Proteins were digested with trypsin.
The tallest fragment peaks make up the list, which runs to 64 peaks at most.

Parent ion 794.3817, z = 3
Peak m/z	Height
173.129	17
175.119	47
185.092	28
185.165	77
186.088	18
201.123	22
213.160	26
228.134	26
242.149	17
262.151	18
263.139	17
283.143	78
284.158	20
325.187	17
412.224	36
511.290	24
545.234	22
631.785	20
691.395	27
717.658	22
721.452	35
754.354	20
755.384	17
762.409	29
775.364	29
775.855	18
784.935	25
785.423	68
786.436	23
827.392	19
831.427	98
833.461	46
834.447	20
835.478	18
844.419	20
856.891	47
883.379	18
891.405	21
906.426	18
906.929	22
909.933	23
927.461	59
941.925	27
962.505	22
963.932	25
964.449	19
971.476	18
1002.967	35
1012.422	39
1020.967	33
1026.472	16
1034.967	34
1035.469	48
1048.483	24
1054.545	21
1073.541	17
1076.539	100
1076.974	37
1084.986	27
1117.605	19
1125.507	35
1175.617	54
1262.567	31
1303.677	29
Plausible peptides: {"LVQNDVYTSVHIEEYEAESR": 0.99}
Modified residues: none
Molecular formula: C103H157N27O38
Precursor mass error: +2.1 ppm
Matched intensity: 26%
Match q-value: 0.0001
Precursor neutral mass: 2380.123 Da
Residues whose order the peaks leave open: L1-V2, T8-V10, E14-E18
Peak assignments: [(185.17, "a2"), (856.89, "y14^2"), (175.12, "y1"), (1012.42, "y8"), (1125.51, "y9"), (1020.97, "y17^2"), (1262.57, "y10"), (775.36, "y13^2"), (1084.99, "y18^2"), (213.16, "b2"), (963.93, "y16^2"), (906.93, "y15^2+i"), (631.79, "y10^2"), (883.38, "y7"), (906.43, "y15^2"), (262.15, "y2")]